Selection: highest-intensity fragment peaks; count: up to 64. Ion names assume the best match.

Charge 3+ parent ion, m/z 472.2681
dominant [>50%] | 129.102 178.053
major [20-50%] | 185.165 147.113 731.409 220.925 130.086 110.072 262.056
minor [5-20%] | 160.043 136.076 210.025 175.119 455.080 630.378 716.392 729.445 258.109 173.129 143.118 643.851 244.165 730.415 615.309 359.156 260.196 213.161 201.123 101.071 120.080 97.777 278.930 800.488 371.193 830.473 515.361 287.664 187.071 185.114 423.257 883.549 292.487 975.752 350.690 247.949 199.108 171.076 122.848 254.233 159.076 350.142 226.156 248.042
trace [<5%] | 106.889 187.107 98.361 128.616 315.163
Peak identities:
129.102: y1-18
147.113: y1
130.086: y1-17
630.378: y6
729.445: y7
643.851: y12^2+
615.309: b5
359.156: b3
260.196: y2
101.071: imm Q
800.488: y8
171.076: b3-18^2+
Top candidate: KDDQKAVDAALIK
How sure: 99%
Modifications: none
Share of listed intensity explained: 30%
Cleavages seen: 7 of 12
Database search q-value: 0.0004
Neutral mass: 1413.782 Da
Residues whose order the peaks leave open: Q4-K5, D8-L11

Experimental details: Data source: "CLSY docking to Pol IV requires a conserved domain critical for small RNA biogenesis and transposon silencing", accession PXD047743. The biological source of the sample is Arabidopsis thaliana. Recorded for this sample: material: flowers, immunoprecipitated. The digest was prepared with trypsin. The mass spectrometer used for acquisition was Q Exactive.